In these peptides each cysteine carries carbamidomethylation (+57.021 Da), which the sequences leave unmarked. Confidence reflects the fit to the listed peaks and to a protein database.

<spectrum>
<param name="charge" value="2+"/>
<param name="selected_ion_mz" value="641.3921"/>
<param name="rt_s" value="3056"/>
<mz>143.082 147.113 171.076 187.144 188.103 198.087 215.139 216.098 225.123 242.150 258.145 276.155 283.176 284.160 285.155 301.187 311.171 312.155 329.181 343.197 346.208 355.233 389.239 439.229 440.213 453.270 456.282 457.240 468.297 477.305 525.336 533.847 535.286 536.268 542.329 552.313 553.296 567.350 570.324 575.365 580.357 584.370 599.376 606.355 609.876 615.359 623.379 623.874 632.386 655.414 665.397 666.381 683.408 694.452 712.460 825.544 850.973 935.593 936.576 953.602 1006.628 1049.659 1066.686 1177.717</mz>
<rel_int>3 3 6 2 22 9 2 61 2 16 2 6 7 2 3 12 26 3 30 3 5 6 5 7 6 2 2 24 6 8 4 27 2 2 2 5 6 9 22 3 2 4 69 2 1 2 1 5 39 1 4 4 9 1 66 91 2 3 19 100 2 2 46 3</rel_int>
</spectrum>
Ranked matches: {"NTLQIIPLLEK": "99%"}
Measured neutral mass: 1280.770 Da; Residues the ladder does not order: P7-L8
Assigned peaks: 953.602 y8 | 825.544 y7 | 599.376 y5 | 712.460 y6 | 216.098 b2 | 1066.686 y9 | 632.386 parent-H2O(2+) | 329.181 b3 | 533.847 y9(2+) | 311.171 b3-H2O | 457.240 b4 | 570.324 b5 | 188.103 a2 | 936.576 y8-NH3 | 242.150 LQ internal | 301.187 a3 | 683.408 b6 | 198.087 b2-H2O | 477.305 y8(2+) | 439.229 b4-H2O | 276.155 y2 | 355.233 LQI internal | 440.213 b4-NH3 | 468.297 y8-H2O(2+) | 553.296 b5-NH3 | 389.239 y3 | 552.313 b5-H2O | 525.336 y9-NH3(2+) | 665.397 b6-H2O | 666.381 b6-NH3 | 584.370 y10(2+) | 147.113 y1 | 935.593 y8-H2O | 343.197 TLQ internal | 312.155 b3-NH3 | 575.365 y10-H2O(2+) | 215.139 TL internal | 453.270 PLLE internal | 456.282 TLQI internal | 542.329 a5 | 187.144 TL-CO internal | 258.145 y2-H2O | 1049.659 y9-NH3 | 1006.628 b9 | 655.414 a6 | 694.452 y6-H2O

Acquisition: Sample details: run type: standard. Fragmented by HCD. No biological sample was used; the peptides were synthesised.